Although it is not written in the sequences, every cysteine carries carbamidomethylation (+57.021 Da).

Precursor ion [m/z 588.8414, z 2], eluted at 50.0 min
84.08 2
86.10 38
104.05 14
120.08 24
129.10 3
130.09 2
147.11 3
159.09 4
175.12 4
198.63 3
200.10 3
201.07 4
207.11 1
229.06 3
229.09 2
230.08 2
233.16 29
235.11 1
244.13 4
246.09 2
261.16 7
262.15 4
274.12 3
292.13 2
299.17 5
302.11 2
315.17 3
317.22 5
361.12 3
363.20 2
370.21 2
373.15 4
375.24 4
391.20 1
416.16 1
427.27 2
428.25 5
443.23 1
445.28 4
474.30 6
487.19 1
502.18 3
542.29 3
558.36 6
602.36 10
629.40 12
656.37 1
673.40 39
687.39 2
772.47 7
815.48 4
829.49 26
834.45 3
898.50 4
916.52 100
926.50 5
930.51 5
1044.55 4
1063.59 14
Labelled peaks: 175.12 (y1 +R) | 262.15 (y2 +S) | 375.24 (y3 +I) | 474.30 (y4 +V) | 602.36 (y5 +Q) | 673.40 (y6 +A) | 772.47 (y7 +V) | 829.49 (y8 +G) | 916.52 (y9 +S) | 1063.59 (y10 +F) | 261.16 (b2 +IF) | 656.37 (y6-NH3) | 898.50 (b9-NH3) | 233.16 (a2) | 200.10 (AQ internal) | 207.11 (FS-CO internal) | 235.11 (FS internal) | 244.13 (SGV internal) | 274.12 (FSG-H2O internal) | 292.13 (FSG internal) | 299.17 (VAQ internal) | 315.17 (SGVA internal) | 391.20 (FSGV internal) | 428.25 (QVIS internal) | 86.10 (immonium L/I) | 120.08 (immonium F)
First choice: IFSGVAQVISR (almost certain)
Molecular formula: C53H89N15O15 | Error: +1.7 ppm | Matched intensity: 75% | Backbone bonds with an ion: 10 of 10 | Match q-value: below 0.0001 | Neutral mass: 1175.668 Da | Residues the ladder does not order: none
Probably mixed in: MNDWAIQGIK, 2+, precursor 588.30. Ions: 147.11 (y1) | 246.09 (b2) | 317.22 (y3) | 361.12 (b3) | 445.28 (y4) | 558.36 (y5) | 629.40 (y6) | 815.48 (y7) | 930.51 (y8) | 1044.55 (y9)

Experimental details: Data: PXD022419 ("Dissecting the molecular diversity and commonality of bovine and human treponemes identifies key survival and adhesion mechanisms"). Sample conditions: organism: Treponema phagedenis; material: cell pellet. The protein sample was treated with trypsin for digestion. MS/MS acquired on Q Exactive.